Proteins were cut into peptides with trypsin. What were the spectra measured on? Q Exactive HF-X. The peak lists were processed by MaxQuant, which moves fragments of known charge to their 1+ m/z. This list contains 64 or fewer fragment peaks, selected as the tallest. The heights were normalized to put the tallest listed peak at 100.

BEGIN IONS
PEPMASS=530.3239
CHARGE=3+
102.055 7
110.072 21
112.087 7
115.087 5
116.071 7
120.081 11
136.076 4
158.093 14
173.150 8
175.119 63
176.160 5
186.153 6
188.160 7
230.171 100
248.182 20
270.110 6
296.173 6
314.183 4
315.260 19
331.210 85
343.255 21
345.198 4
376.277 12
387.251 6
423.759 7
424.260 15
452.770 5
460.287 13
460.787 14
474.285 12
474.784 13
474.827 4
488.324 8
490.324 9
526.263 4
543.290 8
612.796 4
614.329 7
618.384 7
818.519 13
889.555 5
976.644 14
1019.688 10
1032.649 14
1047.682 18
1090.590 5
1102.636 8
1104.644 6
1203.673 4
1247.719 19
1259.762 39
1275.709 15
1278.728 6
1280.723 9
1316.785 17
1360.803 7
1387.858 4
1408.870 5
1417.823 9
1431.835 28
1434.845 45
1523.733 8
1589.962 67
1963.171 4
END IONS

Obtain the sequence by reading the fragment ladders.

The precursor ion (m/z 530.3239, charge 3+) has a neutral mass of 1587.950 Da.

y ions in order from the C-terminus, measured from water plus a proton (19.018):
y1 175.119: +156.101 = R
y ion 331.210: +156.091 = possibly R, or G + V (order not shown)
y ion 543.290: +212.080 = possibly D + P (order not shown)
y ion 614.329: +71.039 = A
Mass difference, last y ion to MH+: 974.63 = a gap, not read here

b series read N-terminus first; origin at a proton (1.007):
b1 343.255: +342.248 = L/I with the terminal +229.16
b2 490.324: +147.069 = F
b3 618.384: +128.060 = Q

Given the precursor mass, the b ion at 618.384 and the y ion at 614.329 break bonds that are 357.25 apart: K(+229.16)

Sequence with mass gaps: [+229.1629]-LFQK[+229.1629]A[212.080][156.091]R. L stands for leucine or isoleucine, which have the same mass.

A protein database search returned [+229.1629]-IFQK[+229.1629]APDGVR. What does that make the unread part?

PD weighs 212.080, for the gap of 212.080.
GV weighs 156.090, for the gap of 156.091.
Whole peptide: calculated 1587.950 Da, measured 1587.950.

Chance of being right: 99%
Ion assignments:
tag ion 230.171
y3 331.210
y1 175.119
b1 343.255
a1 315.260
y1-NH3 158.093
imm. F 120.081
b2 490.324
b4++ 488.324
y5 543.290
y6 614.329
imm. R-NH3 112.087
b3 618.384
int(PDG) 270.110
y5-NH3 526.263
y3-NH3 314.183